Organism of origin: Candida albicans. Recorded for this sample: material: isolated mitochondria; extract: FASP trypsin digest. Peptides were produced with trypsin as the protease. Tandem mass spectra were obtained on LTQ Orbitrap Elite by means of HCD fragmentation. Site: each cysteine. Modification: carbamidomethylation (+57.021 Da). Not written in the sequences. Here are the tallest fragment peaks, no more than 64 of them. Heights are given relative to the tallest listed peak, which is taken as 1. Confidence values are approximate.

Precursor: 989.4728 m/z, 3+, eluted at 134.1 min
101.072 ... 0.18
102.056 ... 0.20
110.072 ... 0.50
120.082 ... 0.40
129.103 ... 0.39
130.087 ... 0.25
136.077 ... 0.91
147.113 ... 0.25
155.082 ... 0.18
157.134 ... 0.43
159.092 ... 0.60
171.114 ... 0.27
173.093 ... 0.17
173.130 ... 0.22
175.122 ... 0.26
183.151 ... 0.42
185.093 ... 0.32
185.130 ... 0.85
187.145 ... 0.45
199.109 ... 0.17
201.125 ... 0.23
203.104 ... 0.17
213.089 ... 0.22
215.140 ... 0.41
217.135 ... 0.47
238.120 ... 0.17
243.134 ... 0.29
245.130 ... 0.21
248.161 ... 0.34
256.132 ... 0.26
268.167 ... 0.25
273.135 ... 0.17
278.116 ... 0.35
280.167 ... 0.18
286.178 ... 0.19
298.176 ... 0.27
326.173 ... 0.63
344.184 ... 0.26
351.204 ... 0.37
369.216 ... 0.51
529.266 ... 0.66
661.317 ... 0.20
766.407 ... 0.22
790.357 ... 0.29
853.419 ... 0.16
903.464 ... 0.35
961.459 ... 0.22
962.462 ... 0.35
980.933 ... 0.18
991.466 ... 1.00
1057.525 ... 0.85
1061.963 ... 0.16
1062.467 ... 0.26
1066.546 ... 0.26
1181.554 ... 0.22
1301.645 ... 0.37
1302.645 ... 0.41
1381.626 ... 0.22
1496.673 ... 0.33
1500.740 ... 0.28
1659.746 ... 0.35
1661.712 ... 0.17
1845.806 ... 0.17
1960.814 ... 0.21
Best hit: IATTIETIYNWYDAEDYHQNYLTK picked at isotope +1
Estimated confidence: very likely, 85%
Other candidates: IATTIETIYN[Deamidated]WYDAEDYHQNYLTK [long shot, 5%]
PTMs: none
Chemical formula: C136H193N31O44
Neutral mass: 2965.397 Da (M+1 peak)
Residues whose order the peaks leave open: I1-A2, T4-I8, Y9-N10, A14-E15, Q19-L22
Interpreted peaks, assuming the first: Imm-Q 101.072, Imm-E 102.056, Imm-H 110.072, y1-18 129.103, y1-17 130.087, Imm-Y 136.077, y1 147.113, a2 157.134, Imm-W 159.092, b2 185.130, y2 248.161, b3-18 268.167, b3 286.178, internal TIE-18 326.173, internal TIE 344.184, b4-18 369.216, y6 766.407, y7 903.464, y16^2 1061.963, y16^2+i 1062.467, y8 1066.546, y9 1181.554, y11 1381.626, y12 1496.673, y13 1659.746, y14 1845.806